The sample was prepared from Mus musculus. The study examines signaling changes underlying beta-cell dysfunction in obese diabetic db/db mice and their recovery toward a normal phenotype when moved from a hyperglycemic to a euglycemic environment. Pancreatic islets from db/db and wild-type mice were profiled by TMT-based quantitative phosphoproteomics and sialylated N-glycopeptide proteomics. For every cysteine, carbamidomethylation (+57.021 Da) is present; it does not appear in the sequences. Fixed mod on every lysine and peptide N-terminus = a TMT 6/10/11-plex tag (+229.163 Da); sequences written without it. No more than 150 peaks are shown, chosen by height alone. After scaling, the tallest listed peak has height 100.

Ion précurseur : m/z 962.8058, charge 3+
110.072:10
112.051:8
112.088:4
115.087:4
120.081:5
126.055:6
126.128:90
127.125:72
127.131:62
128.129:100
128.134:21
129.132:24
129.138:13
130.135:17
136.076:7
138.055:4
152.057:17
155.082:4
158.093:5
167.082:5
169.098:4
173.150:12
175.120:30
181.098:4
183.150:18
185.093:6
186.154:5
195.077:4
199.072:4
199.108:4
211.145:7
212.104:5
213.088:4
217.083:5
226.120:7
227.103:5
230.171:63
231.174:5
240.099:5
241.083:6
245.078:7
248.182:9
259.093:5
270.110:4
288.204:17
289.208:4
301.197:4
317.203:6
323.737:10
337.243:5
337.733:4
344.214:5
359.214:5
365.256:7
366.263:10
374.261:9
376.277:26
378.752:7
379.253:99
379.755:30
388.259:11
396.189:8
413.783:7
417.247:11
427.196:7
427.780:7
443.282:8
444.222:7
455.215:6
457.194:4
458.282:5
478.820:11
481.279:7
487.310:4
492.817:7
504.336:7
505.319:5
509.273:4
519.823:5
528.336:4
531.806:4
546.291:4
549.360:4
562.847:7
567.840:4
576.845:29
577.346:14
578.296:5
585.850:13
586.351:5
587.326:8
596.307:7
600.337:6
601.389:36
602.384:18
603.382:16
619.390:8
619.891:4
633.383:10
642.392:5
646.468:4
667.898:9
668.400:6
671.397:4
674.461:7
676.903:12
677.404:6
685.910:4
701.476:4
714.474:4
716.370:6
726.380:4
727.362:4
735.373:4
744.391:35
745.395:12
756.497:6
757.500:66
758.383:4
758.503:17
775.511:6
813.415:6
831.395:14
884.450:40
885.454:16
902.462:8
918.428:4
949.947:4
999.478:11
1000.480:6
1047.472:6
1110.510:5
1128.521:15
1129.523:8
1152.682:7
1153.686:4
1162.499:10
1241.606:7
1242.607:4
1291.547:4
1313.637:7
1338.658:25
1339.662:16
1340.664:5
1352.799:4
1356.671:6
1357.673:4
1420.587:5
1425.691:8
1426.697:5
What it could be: {"SKT[Phospho]PPSNLSPIEDAS[Phospho]PTEELR": 0.85, "SKTPPS[Phospho]NLSPIEDAS[Phospho]PTEELR": 0.10}
Chemical formula: C112[13C]8H200N28[15N]2O47P2; Mass error: +3.1 ppm; Bond coverage: 7 of 20; Protein match: Protein bassoon (Bsn, O88737); Location: 1100-1120; Organism: Mus musculus; Residues the ladder does not order: T3-S15, P16-T17
Interpreted peaks under the best match: 175.120 y1, 288.204 y2, 417.247 y3, 546.291 y4, 744.391 y6, 317.203 b1, 674.461 b2, 337.733 b2++, 158.093 y1-NH3, 726.380 y6-H2O, 727.362 y6-NH3, 813.415 y7-H3PO4, 884.450 y8-H3PO4, 999.478 y9-H3PO4, 1128.521 y10-H3PO4, 1241.606 y11-H3PO4, 1338.658 y12-H3PO4, 1425.691 y13-H3PO4, 757.500 b3-H3PO4, 379.253 b3-H3PO4++, 427.780 b4-H3PO4++, 519.823 b6-H3PO4++, 1152.682 b7-H3PO4, 576.845 b7-H3PO4++, 633.383 b8-H3PO4++, 1352.799 b9-H3PO4, 676.903 b9-H3PO4++, 646.468 a2, 167.082 internal-PS-H2O, 181.098 internal-PT-H2O, 183.150 internal-PI-CO, 185.093 internal-PS, 199.108 internal-PT, 211.145 internal-PI, 217.083 internal-ED-CO, 241.083 internal-EE-H2O, 245.078 internal-ED, 259.093 internal-EE, 396.189 internal-PPSN, 455.215 internal-PIED, 457.194 internal-PTEE, 509.273 internal-PPSNL, 596.307 internal-PPSNLS, 112.088 imm(R-NH3), 230.171 cleaved tag, 126.128 tag reporter, 127.125 tag reporter, 127.131 tag reporter, 128.129 tag reporter, 128.134 tag reporter, 129.132 tag reporter, 129.138 tag reporter, 130.135 tag reporter, 231.174 cleaved tag isotope, 289.208 y2 isotope, 379.755 b3-H3PO4++ isotope, 577.346 b7-H3PO4++ isotope, 677.404 b9-H3PO4++ isotope, 745.395 y6 isotope, 758.503 b3-H3PO4 isotope, 885.454 y8-H3PO4 isotope, 1000.480 y9-H3PO4 isotope, 1129.523 y10-H3PO4 isotope, 1153.686 b7-H3PO4 isotope, 1242.607 y11-H3PO4 isotope, 1339.662 y12-H3PO4 isotope, 1340.664 y12-H3PO4 2nd isotope, 1426.697 y13-H3PO4 isotope